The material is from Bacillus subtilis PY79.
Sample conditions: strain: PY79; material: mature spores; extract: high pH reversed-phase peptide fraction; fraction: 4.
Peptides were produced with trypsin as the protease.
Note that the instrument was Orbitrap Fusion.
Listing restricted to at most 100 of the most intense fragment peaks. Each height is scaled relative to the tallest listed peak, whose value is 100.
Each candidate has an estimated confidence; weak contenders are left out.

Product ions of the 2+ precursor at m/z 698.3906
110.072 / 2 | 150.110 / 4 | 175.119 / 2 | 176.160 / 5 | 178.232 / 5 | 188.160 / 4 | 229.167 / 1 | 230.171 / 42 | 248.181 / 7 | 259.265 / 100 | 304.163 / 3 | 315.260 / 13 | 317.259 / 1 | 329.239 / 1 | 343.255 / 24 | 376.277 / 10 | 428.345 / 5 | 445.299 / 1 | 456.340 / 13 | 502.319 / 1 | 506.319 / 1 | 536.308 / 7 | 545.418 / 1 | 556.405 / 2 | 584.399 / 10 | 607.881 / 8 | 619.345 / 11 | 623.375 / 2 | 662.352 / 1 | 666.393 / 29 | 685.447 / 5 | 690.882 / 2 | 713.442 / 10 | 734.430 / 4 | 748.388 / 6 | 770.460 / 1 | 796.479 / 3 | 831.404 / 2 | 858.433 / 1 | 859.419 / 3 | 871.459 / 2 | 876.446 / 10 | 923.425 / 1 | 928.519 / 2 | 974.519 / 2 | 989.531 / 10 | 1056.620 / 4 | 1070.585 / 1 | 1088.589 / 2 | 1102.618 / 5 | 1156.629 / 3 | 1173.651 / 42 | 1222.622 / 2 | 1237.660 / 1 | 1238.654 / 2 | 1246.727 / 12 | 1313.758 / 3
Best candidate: (tmt)-LIQEM(ox)C(cam)K(tmt)
Assignment confidence: 99%
Elemental formula: C54[13C]8H108N12[15N]2O17S2
Calculated mass: 1394.7667 Da
Share of listed intensity explained: 46%
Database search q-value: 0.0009
Measured neutral mass: 1394.767 Da
Explained peaks: 230.171 -> intact tag, 666.393 -> prec-CH4SO^2, 343.255 -> b1, 315.260 -> a1, 456.340 -> b2, 619.345 -> y3-CH4SO, 989.531 -> y6-CH4SO, 713.442 -> b4, 584.399 -> b3, 376.277 -> y1, 876.446 -> y5-CH4SO, 536.308 -> y2, 748.388 -> y4-CH4SO, 685.447 -> a4, 428.345 -> a2, 796.479 -> b5-CH4SO, 556.405 -> a3, 923.425 -> y5-NH3